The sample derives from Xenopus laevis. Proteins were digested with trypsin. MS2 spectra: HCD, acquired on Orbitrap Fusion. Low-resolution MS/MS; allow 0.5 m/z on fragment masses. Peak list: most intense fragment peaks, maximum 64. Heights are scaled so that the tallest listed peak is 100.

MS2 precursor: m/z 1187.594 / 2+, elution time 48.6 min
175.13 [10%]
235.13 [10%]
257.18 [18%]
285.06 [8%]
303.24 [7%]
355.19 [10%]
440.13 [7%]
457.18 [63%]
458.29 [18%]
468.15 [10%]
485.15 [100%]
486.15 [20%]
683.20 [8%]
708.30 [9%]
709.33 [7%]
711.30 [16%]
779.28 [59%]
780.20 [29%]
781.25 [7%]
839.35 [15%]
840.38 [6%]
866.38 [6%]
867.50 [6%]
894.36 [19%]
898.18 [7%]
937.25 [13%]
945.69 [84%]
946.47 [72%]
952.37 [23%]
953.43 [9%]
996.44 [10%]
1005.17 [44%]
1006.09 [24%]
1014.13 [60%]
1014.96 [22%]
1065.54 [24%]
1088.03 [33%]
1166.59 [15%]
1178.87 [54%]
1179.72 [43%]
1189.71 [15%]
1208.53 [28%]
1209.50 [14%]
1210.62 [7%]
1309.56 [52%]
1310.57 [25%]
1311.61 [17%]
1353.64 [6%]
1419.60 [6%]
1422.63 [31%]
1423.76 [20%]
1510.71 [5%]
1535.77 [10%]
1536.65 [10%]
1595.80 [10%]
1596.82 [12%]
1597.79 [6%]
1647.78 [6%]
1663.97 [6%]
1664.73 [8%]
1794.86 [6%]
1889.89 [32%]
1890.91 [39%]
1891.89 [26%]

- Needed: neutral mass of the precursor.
  Neutral mass: 2373.173 Da; formula: (m/z − 1.00728) × 2.

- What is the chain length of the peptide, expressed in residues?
  Peptide length = 21 residues.

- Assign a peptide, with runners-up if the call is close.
  #1 SLFHPEQLITGKEDAANNYAR [very strong]

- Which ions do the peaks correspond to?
  - b4, 485.15
- y17++, 945.69
- a4, 457.18
- y18++, 1014.13
- y7, 779.28
- parent-H2O++, 1178.87
- y12, 1309.56
- y18-H2O++, 1005.17
- y17 iso1, 1890.91
- y19++, 1088.03
- y17, 1889.89
- y13, 1422.63
- y7 iso1, 780.20
- y11, 1208.53
- y12 iso1, 1310.57
- b9, 1065.54
- b8, 952.37
- b4 iso1, 486.15
- y13 iso1, 1423.76
- y8, 894.36
- b6, 711.30
- b10, 1166.59
- b7, 839.35
- y11 iso1, 1209.50
- b14 iso1, 1596.82
- b14, 1595.80
- y1, 175.13
- y14 iso1, 1536.65
- y14, 1535.77
- b4-NH3, 468.15
- b8 iso1, 953.43
- y6, 708.30
- b7 iso1, 840.38
- y15, 1663.97